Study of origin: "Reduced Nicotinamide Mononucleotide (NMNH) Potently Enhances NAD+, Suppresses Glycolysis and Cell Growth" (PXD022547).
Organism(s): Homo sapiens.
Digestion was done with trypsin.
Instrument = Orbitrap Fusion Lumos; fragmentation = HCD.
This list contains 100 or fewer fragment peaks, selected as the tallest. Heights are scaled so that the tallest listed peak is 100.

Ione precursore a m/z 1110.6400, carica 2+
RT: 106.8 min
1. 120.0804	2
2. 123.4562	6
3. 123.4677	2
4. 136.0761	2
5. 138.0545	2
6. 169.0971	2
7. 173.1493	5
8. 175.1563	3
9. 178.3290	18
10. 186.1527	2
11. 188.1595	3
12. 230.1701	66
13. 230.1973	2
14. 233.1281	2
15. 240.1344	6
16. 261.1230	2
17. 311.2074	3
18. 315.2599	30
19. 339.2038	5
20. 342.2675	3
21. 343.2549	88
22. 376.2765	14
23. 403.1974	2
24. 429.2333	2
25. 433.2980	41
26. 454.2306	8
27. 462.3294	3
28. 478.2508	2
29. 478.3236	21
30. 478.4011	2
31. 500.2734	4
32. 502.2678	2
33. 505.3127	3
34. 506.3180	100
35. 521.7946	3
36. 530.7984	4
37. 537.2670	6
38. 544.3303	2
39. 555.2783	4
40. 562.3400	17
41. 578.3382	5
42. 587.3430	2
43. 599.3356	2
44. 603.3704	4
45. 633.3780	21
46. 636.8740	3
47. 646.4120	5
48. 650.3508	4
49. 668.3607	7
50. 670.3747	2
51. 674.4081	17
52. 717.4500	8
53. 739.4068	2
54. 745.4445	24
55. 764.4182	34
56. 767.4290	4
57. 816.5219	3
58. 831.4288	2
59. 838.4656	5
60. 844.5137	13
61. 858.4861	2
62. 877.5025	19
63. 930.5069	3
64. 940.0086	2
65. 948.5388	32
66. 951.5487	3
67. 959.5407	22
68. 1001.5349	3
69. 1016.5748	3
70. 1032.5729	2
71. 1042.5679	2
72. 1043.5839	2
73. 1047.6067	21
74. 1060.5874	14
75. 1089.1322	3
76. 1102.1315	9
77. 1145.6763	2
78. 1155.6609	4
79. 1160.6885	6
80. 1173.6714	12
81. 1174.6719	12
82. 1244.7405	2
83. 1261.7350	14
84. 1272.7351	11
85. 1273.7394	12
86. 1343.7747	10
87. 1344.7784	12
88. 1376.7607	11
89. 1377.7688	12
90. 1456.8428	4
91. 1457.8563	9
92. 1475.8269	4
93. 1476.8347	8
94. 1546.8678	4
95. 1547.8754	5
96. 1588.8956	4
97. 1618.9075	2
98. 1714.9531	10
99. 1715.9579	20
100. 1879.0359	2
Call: [TMT6plex]-LYPAAVDTIVAIMAEGK[TMT6plex], probability 99%
Mods: a TMT 6/10/11-plex tag on the N-terminus and a TMT 6/10/11-plex tag on K17; Backbone bonds with an ion: 16 of 16; Protein: Malignant T-cell-amplified sequence 1 (MCTS1, Q9ULC4); Residues: 123-139; Organism: Homo sapiens; Neutral mass: 2219.265 Da; Order taken from the database: none
Fragment ions: 506.3180 [b2], 343.2549 [b1], 230.1701 [tag ion], 433.2980 [y2], 764.4182 [y5], 948.5388 [y7], 315.2599 [a1], 745.4445 [b5], 959.5407 [b7], 478.3236 [a2], 633.3780 [y4], 1047.6067 [y8], 1715.9579 [y15 isotope], 877.5025 [y6], 562.3400 [y3], 674.4081 [b4], 1060.5874 [b8], 376.2765 [y1], 1261.7350 [y10], 844.5137 [b6], 1344.7784 [b11 isotope], 1174.6719 [b9 isotope], 1173.6714 [b9], 1273.7394 [b10 isotope], 1377.7688 [y11 isotope], 1272.7351 [b10], 1376.7607 [y11], 1343.7747 [b11], 1714.9531 [y15], 1102.1315 [p-NH3^2+], 454.2306 [PAAVD internal], 717.4500 [a5], 240.1344 [PAA internal], 1160.6885 [y9], 1547.8754 [y13 isotope], 646.4120 [a4], 339.2038 [PAAV internal], 1155.6609 [b9-H2O], 1475.8269 [y12], 555.2783 [PAAVDT internal], 603.3704 [b3], 1546.8678 [y13], 816.5219 [a6], 930.5069 [y16-H2O^2+], 1042.5679 [b8-H2O], 403.1974 [YPAA internal], 1145.6763 [a9], 429.2333 [VDTI internal], 169.0971 [PA internal], 1244.7405 [a10], 233.1281 [YP-CO internal], 136.0761 [imm. Y], 261.1230 [YP internal], 544.3303 [y3-H2O]